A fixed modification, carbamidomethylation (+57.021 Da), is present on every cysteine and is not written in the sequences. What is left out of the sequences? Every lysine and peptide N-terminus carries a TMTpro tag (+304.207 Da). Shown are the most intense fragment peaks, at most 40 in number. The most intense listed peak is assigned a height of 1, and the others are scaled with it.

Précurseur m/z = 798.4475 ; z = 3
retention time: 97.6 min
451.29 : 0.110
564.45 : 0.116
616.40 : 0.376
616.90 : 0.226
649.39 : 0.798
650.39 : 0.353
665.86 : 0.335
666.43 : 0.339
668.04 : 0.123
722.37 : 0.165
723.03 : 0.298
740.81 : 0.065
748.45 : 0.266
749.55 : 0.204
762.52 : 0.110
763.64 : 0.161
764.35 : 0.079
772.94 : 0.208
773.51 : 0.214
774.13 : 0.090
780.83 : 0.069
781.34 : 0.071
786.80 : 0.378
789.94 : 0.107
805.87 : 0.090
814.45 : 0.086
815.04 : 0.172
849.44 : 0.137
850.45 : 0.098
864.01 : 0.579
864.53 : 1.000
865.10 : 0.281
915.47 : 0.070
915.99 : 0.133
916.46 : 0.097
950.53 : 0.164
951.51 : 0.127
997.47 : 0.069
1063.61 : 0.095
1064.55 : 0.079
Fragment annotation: y5 at 649.39 | y6 +V at 748.45 | y7 +T at 849.44 | y8 +T at 950.53 | y9 +L at 1063.61 | b9^2 at 616.40 | b10^2 +V at 665.86 | b11^2 +L at 722.37 | b12^2 +T at 772.94 | b13-H2O^2 at 814.45 | b14-H2O^2 at 864.01 | y5+i at 650.39 | y8+i at 951.51 | y9+i at 1064.55
Top candidate: TLSPDLTQAVLTTVPETFR (very likely)
PTMs: only the fixed ones; Molecular formula: C101[13C]7H178N24[15N]2O34; Error: +1.4 ppm; Bond coverage: 6 of 18; Source protein: Siderophore biosynthesis non-ribosomal peptide synthetase modules, Bacillibactin synthetase component F (KY5_0657c, A0A291Q2F5)

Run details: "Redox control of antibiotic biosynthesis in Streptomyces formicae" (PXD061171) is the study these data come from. Organism of origin: Streptomyces formicae. Conditions of this sample: material: whole-cell biomass; medium: SFM agar; time: 5 days growth. The digest was prepared with trypsin. Acquisition: CID on Orbitrap Eclipse. Fragment tolerance: 0.5 m/z.